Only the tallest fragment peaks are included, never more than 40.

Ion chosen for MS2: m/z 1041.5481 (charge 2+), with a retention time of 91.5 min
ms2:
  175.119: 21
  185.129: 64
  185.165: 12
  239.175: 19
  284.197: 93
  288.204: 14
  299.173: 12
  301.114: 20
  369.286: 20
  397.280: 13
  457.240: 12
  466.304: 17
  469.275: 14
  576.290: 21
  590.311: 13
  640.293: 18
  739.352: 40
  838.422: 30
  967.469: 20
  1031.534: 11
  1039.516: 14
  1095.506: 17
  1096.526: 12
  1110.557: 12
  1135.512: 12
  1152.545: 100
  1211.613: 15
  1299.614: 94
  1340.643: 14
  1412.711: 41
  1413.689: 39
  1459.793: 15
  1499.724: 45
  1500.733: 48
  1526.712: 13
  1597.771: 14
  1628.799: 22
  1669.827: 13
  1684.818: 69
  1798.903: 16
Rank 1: IAVIGQSLFGQEVYC(cam)QLR via the M+1 peak
How sure: 90%
Modified residues: carbamidomethylation on C15 | Elemental formula: C93H149N25O27S | Monoisotopic mass: 2080.0775 Da | Share of listed intensity explained: 70% | Protein match: Cytosolic 10-formyltetrahydrofolate dehydrogenase (Aldh1l1, Q8R0Y6) | Location: 3-20 | Organism: Mus musculus
Assigned peaks:
  175.119 y1
  288.204 y2
  576.290 y4
  739.352 y5
  838.422 y6
  967.469 y7
  1095.506 y8
  1152.545 y9
  1299.614 y10
  1412.711 y11
  1499.724 y12
  1684.818 y14
  185.129 b2
  284.197 b3
  397.280 b4
  1135.512 y9-17
  369.286 a4
  299.173 int. IGQ
  1500.733 y12 13C

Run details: The analysed material came from Mus musculus. Conditions of this sample: material: brain tryptic digest; dose: 100 ng peptide injected. Digestion enzyme: trypsin. Spectra were recorded on Q Exactive using HCD fragmentation.